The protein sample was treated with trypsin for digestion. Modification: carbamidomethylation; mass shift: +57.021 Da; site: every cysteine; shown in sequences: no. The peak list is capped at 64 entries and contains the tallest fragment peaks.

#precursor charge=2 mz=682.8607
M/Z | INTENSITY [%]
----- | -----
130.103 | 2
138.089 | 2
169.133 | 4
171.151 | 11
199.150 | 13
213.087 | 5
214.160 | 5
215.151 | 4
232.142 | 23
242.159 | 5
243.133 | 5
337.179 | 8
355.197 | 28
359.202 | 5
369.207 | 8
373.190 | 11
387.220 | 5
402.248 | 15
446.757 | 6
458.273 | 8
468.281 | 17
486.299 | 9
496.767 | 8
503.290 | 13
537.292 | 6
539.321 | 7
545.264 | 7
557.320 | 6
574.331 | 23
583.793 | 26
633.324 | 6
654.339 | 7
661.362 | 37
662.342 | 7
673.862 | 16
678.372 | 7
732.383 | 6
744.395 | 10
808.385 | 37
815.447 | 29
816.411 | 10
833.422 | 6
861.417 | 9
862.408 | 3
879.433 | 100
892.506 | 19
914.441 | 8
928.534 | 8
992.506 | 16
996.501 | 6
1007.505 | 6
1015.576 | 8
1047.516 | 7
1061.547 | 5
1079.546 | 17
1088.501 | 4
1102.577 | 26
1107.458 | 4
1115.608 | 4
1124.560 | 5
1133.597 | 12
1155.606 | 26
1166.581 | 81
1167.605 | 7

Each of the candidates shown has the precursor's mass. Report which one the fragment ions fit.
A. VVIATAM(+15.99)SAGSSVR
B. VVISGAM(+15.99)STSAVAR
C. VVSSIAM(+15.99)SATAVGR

Choose C, VVSSIAM(+15.99)SATAVGR.

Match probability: 99%
Ion assignments:
mz,ion
171.151,a2
199.150,b2
232.142,y2
355.197,b4-H2O
387.220,internal-VSSI
402.248,y4
468.281,b5-H2O
486.299,b5
496.767,y10++
503.290,y5
539.321,b6-H2O
557.320,b6
574.331,y6
583.793,y12++
633.324,y13++
661.362,y7
673.862,p-H2O++
744.395,y8-CH4SO
808.385,y8
861.417,y9-H2O
862.408,b9
879.433,y9
992.506,y10
1061.547,y11-H2O
1079.546,y11
1102.577,y12-CH4SO
1115.608,b12-H2O
1133.597,b12
1166.581,y12